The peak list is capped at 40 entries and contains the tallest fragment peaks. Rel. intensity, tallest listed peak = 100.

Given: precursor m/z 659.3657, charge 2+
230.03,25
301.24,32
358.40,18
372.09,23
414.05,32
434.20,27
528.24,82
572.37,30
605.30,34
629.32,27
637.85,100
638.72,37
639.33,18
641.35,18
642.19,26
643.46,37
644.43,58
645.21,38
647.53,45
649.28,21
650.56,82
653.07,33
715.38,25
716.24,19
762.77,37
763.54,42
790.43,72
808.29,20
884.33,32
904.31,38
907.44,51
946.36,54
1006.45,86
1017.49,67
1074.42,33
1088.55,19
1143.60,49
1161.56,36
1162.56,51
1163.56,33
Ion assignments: b1 at 301.24 | b2 at 414.05 | b8^2+ at 572.37 | prec-H2O^2+ at 650.56 | b5 at 808.29 | y7 at 904.31 | b6 at 907.44 | b7 at 1006.45 | y8 at 1017.49 | b8 at 1143.60
Rank 1: (tmt)-ALC(cam)AYVVHR
Est. probability: 0.99
Modified residues: a TMT 6/10/11-plex tag on the N-terminus and carbamidomethylation on C3; Bonds covered: 6 of 8; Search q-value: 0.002; Source protein: EMILIN-3 (EMILIN3, Q9NT22); Organism: Homo sapiens; Measured neutral mass: 1316.717 Da; Order not fixed by the main ion series: C3-Y5

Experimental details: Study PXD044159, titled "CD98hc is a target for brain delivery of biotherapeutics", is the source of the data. The sample is from Homo sapiens. Proteins were subjected to digestion with trypsin. The peptide ions were fragmented by CID; the mass spectrometer was Orbitrap Fusion. Fragments were measured at unit resolution, so match them within 0.5 m/z.